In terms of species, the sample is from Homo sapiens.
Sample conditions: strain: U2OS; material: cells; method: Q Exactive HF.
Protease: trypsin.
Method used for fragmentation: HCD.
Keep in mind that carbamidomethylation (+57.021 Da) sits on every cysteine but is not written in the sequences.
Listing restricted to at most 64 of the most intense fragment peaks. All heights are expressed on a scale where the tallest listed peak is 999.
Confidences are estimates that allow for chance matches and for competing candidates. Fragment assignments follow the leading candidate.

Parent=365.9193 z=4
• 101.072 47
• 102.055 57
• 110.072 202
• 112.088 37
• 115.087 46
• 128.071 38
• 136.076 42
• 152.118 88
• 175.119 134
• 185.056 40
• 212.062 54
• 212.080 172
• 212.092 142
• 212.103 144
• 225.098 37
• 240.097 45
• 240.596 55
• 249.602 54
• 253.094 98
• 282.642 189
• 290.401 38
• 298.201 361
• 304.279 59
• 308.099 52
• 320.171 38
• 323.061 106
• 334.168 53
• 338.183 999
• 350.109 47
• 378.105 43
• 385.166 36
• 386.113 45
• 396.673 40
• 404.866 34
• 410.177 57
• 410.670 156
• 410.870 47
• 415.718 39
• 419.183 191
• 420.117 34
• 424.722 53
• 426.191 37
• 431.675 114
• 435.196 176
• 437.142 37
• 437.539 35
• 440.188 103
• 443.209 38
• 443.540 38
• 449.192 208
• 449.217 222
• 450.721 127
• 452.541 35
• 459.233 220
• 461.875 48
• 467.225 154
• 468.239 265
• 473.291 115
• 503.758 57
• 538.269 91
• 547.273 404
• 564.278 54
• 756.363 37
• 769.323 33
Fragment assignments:
mz,ion
101.072,immonium Q
102.055,immonium E
110.072,immonium H
112.088,immonium R-NH3
136.076,immonium Y
175.119,y1
225.098,int HS
253.094,int DH
282.642,y4 2+
320.171,y2-H2O
338.183,y2
350.109,b3-H2O
385.166,b7 2+
410.870,y10 3+
415.718,y6-H2O 2+
424.722,y6 2+
437.142,b4-H2O
440.188,b8-H2O 2+
449.192,b8 2+
449.217,y11 3+
459.233,y7-H2O 2+
467.225,y3
468.239,y7 2+
503.758,y8 2+
538.269,y9-H2O 2+
547.273,y9 2+
564.278,y4
769.323,b7
Top candidate: DDHSASRQPEYR
Est. probability: 99%
Mods: none
Chemical formula: C59H89N21O23
Intensity explained: 57%
Backbone bonds with an ion: 11 of 11
Source protein: Periphilin-1 (PPHLN1, Q8NEY8)
Protein positions: 89-100
Taxon: Homo sapiens